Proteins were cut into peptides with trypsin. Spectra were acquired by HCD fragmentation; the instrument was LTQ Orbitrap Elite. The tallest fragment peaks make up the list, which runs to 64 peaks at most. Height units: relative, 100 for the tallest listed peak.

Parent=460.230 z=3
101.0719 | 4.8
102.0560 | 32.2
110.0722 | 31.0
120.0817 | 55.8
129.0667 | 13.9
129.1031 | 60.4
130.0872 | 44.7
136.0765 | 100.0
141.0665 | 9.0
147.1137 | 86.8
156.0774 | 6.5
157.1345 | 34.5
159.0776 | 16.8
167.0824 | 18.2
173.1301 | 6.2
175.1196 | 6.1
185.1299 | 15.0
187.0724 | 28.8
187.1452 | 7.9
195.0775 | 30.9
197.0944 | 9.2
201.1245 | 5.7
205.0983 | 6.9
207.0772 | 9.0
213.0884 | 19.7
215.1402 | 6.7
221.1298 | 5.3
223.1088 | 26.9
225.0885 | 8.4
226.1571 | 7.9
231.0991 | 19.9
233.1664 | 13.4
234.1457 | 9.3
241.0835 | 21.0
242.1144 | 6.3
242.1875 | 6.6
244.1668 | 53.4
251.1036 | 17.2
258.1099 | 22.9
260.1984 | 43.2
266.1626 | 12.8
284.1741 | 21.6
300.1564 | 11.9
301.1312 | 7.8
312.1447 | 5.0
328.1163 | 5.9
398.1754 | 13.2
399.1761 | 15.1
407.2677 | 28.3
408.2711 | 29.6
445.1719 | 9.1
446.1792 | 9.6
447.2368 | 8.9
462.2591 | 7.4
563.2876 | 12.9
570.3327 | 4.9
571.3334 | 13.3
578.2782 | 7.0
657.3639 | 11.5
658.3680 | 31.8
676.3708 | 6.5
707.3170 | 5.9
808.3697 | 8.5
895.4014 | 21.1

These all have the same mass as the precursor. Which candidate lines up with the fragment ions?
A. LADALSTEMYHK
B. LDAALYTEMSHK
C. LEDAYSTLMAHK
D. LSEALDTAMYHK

Candidate A. Ion matches (b and y): 9 for A, 4 for B, 2 for C and 5 for D.

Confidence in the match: 99%
Ions assigned:
imm E	102.0560
imm H	110.0722
y1-H2O	129.1031
y1-NH3	130.0872
imm Y	136.0765
y1	147.1137
a2	157.1345
b2	185.1299
int(ADA)	258.1099
y2-H2O	266.1626
y2	284.1741
b3	300.1564
y3	447.2368
y4	578.2782
y5	707.3170
y6	808.3697
y7	895.4014